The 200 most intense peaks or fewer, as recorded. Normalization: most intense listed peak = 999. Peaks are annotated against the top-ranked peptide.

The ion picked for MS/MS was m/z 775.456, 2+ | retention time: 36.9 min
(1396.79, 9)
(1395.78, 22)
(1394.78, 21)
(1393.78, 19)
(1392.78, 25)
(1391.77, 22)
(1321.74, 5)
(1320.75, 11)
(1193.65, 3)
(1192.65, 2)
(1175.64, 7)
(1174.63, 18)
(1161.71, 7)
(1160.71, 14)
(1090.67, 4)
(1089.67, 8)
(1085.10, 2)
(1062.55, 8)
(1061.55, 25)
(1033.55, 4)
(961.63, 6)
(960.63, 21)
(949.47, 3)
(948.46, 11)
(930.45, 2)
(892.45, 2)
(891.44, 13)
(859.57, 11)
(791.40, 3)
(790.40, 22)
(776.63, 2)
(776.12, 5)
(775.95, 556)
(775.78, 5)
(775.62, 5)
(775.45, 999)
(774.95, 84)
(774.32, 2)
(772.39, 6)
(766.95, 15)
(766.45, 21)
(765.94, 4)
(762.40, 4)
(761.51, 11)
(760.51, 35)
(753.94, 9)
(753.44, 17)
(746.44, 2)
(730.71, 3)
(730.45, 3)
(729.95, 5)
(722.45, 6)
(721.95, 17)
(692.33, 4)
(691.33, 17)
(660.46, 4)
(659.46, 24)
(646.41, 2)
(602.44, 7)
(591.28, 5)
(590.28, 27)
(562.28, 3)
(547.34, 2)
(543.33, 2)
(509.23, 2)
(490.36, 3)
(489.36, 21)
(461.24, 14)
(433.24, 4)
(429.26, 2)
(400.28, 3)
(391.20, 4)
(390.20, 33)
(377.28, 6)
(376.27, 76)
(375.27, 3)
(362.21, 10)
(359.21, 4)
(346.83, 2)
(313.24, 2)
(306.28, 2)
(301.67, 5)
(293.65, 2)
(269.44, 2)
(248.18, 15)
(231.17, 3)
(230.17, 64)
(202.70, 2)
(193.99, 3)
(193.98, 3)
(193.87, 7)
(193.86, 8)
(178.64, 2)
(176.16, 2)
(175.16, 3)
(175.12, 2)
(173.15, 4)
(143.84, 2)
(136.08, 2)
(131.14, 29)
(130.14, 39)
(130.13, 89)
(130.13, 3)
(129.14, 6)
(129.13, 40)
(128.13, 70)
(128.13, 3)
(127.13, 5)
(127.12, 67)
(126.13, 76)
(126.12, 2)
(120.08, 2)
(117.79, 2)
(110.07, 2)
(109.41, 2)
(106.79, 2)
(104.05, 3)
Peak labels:
376.27 y1 +K[+229.1629]
489.36 y2 +I
602.44 y3 +L
659.46 y4 +G
760.51 y5 +T
859.57 y6 +V
960.63 y7 +T
1089.67 y8 +E
1160.71 y9 +A
390.20 b1 +[+229.1629]-C[+57.0215]
461.24 b2 +A
590.28 b3 +E
691.33 b4 +T
790.40 b5 +V
891.44 b6 +T
948.46 b7 +G
1061.55 b8 +L
1174.63 b9 +I
772.39 b5-H2O
930.45 b7-H2O
362.21 a1
433.24 a2
562.28 a3
762.40 a5
1033.55 a8
766.45 prec-H2O(2+)
775.45 prec(2+)
230.17 cleaved tag
126.12 reporter ion
126.13 reporter ion
127.12 reporter ion
127.13 reporter ion
128.13 reporter ion
128.13 reporter ion
129.13 reporter ion
129.14 reporter ion
130.13 reporter ion
130.13 reporter ion
130.14 reporter ion
131.14 reporter ion
231.17 cleaved tag isotope
377.28 y1 isotope
391.20 b1 isotope
490.36 y2 isotope
591.28 b3 isotope
660.46 y4 isotope
692.33 b4 isotope
761.51 y5 isotope
766.95 prec-H2O(2+) isotope
775.95 prec(2+) isotope
791.40 b5 isotope
892.45 b6 isotope
949.47 b7 isotope
961.63 y7 isotope
1062.55 b8 isotope
1090.67 y8 isotope
1161.71 y9 isotope
1175.64 b9 isotope
Leading candidate: [+229.1629]-C[+57.0215]AETVTGLIK[+229.1629], confident
Modified residues: a TMT 6/10/11-plex tag on the N-terminus, carbamidomethylation on C1 and a TMT 6/10/11-plex tag on K10
Monoisotopic mass: 1548.8951 Da
Intensity explained: 86%
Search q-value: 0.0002

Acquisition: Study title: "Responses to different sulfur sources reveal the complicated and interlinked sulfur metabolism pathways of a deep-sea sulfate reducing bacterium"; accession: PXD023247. Organism: Oceanidesulfovibrio marinus. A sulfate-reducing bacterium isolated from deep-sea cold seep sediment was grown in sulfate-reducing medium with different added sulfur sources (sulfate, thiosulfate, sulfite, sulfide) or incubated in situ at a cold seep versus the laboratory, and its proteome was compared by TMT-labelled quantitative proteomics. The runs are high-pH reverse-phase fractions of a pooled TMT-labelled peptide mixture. Sample details: run type: fraction series; strain: CS1; material: cells. The proteins underwent trypsin digestion. The instrument was Q Exactive Plus, and the fragmentation method was HCD.